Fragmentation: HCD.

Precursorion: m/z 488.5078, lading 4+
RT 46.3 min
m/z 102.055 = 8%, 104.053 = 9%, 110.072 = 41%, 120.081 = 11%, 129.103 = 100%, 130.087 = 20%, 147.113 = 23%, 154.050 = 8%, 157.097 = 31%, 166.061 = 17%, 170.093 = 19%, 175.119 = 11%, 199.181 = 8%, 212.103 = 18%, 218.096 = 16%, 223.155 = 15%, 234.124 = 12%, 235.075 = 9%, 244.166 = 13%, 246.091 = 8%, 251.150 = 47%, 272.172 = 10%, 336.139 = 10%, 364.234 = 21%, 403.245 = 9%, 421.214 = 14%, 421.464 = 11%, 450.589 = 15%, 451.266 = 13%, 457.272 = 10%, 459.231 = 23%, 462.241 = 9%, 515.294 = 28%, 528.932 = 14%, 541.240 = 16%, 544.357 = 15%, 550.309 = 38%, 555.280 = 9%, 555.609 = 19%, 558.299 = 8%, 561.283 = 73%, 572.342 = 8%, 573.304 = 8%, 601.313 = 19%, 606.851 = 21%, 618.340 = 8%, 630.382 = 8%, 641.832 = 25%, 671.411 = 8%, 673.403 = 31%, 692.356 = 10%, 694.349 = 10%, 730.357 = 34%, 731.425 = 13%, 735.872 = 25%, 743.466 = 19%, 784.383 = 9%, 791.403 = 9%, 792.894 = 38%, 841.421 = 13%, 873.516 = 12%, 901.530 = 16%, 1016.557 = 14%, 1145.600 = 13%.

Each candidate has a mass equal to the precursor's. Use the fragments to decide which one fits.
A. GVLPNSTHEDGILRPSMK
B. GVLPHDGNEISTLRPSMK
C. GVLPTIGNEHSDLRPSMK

Result: A, GVLPNSTHEDGILRPSMK. The matched b and y ions number 17 for A, 9 for B and 9 for C.

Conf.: 99%
Fragment ions:
| m/z | ion |
|---|---|
| 147.113 | y1 |
| 462.241 | y4 |
| 618.340 | y5 |
| 731.425 | y6 |
| 901.530 | y8 |
| 451.266 | y8++ |
| 1016.557 | y9 |
| 1145.600 | y10 |
| 573.304 | y10++ |
| 641.832 | y11++ |
| 692.356 | y12++ |
| 735.872 | y13++ |
| 792.894 | y14++ |
| 528.932 | y14+++ |
| 841.421 | y15++ |
| 561.283 | y15+++ |
| 421.214 | y15++++ |
| 157.097 | b2 |
| 130.087 | y1-NH3 |
| 601.313 | y5-NH3 |
| 784.383 | y14-NH3++ |
| 459.231 | b9-H2O++ |
| 129.103 | a2 |
| 212.103 | PN internal |
| 102.055 | immonium E |
| 104.053 | immonium M |
| 110.072 | immonium H |
| 421.464 | y15++++ M+1 |
Likely also present: IHLPETVEQLRK, 3+, precursor 488.28. Ions: b2 251.150, b3 364.234, y4 544.357, y5 673.403, y7 873.516